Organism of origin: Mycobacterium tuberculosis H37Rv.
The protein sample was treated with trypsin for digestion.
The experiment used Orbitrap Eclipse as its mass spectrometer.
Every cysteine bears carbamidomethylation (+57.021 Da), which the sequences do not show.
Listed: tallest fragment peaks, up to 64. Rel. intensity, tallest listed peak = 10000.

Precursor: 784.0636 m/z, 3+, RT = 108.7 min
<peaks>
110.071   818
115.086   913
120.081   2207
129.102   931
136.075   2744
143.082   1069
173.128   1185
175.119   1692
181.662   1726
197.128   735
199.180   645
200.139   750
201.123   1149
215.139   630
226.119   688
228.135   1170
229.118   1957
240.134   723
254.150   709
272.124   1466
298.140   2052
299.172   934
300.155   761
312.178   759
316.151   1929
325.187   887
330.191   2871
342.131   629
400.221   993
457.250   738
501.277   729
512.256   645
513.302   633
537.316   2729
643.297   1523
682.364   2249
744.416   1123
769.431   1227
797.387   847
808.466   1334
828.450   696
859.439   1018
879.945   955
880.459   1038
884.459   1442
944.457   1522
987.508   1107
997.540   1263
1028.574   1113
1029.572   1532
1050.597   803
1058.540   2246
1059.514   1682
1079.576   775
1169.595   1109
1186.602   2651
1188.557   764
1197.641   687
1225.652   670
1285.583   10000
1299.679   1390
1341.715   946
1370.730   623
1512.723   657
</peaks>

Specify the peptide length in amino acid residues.
It has 20 residues.

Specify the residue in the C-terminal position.
The residue is lysine (K).

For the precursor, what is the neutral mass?
2349.169 Da, obtained as 3 × (m/z − 1.00728).

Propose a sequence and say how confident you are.
IDSLYEGTTAIQAQDFFFRK
Confidence in the match: confident

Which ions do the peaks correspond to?
136.075	Y immonium
1186.602	y9
1058.540	y8
120.081	F immonium
298.140	b3-H2O
229.118	b2
316.151	b3
1299.679	y10
201.123	a2
744.416	y5
1169.595	y9-NH3
987.508	y7
859.439	y6
879.945	y15++
129.102	y1-H2O
1370.730	y11
Apparently also in the isolation window: AAELGITAINIPEDFDGIAEHR (3+), giving b2 143.082, y1 175.119, b3 272.124, y2 312.178, y4 512.256, y6 682.364, y7 797.387, y8 944.457, y11 1285.583